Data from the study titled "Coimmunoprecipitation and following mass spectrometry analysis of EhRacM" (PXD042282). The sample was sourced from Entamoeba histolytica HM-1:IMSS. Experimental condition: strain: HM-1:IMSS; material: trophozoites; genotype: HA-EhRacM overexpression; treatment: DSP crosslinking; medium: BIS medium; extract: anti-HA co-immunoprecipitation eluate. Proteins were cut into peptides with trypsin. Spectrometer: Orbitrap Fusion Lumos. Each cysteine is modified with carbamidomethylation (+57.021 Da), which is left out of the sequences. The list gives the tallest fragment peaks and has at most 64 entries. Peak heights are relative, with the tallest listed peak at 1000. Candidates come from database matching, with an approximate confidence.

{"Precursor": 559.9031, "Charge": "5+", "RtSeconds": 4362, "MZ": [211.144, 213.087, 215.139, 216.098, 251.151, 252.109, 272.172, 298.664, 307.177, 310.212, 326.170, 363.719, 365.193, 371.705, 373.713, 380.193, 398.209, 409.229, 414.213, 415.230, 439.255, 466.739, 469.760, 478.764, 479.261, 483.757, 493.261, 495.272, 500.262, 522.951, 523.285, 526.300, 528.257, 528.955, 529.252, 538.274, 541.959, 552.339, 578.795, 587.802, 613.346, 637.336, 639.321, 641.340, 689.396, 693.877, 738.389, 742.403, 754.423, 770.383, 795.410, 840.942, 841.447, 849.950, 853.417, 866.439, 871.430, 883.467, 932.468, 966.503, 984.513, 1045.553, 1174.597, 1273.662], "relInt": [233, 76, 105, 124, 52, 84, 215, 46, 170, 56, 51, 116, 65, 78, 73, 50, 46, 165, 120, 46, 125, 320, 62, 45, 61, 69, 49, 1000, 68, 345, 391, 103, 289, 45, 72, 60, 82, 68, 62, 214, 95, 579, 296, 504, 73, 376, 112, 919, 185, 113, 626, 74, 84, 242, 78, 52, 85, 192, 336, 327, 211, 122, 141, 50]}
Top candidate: IYHNILETIGGTPLVELHGVTEHPR 99%
Calculated mass: 2794.4766 Da; Bond coverage: 20 of 24; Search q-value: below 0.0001; Neutral mass: 2794.479 Da; Order taken from the database: I1-H3, P24-R25
Ions assigned:
y2 272.172
y3 409.229
y4 538.274
y5 639.321
y6 738.389
y7 795.410
y7²⁺ 398.209
y8 932.468
y8²⁺ 466.739
y9 1045.553
y9²⁺ 523.285
y10 1174.597
y10²⁺ 587.802
y11 1273.662
y11²⁺ 637.336
y12²⁺ 693.877
y13²⁺ 742.403
y13³⁺ 495.272
y14³⁺ 528.955
y16²⁺ 849.950
b3 414.213
b4 528.257
b5 641.340
b6 754.423
b7 883.467
b8 984.513
y10-H2O²⁺ 578.795
y16-H2O²⁺ 840.942
b7-NH3 866.439
b8-H2O 966.503
b8-H2O²⁺ 483.757
a4 500.262
a5 613.346
internal-PL 211.144
internal-TI 215.139
internal-GGT 216.098
internal-LH 251.151
internal-HN 252.109
internal-PLV 310.212
internal-HNI 365.193
internal-ELH 380.193
internal-PLVE 439.255
internal-VELH 479.261
internal-PLVEL 552.339
internal-PLVELH 689.396
y16-H2O²⁺ iso1 841.447